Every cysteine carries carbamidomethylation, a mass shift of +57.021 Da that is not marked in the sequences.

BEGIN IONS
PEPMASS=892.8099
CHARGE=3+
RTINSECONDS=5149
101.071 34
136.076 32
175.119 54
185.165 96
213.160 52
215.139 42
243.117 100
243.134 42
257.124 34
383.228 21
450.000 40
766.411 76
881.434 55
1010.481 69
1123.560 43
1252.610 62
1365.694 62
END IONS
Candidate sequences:
1) VISTVTNNIQQIIEIEDTFETLR: 90%
Mods: none; Precursor mass error: +2.3 ppm; Bond coverage: 8 of 22; From protein: Transforming growth factor-beta-induced protein ig-h3 (TGFBI, F6UMQ4); Neutral mass: 2675.408 Da; Residues whose order the peaks leave open: V1-I2, S3-I12, T18-L22
Marked peaks: 185.17 [a2]; 766.41 [y6]; 1010.48 [y8]; 1365.69 [y11]; 1252.61 [y10]; 881.43 [y7]; 175.12 [y1]; 213.16 [b2]; 1123.56 [y9]; 243.13 [IE internal]; 215.14 [TL internal]; 101.07 [imm(Q)]; 257.12 [QQ internal]; 383.23 [b4-18]

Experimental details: The sample is from Equus caballus. Sample conditions: material: synovial fluid; extract: ProteoMiner depleted. The protease used was trypsin. Instrument of acquisition: Q Exactive.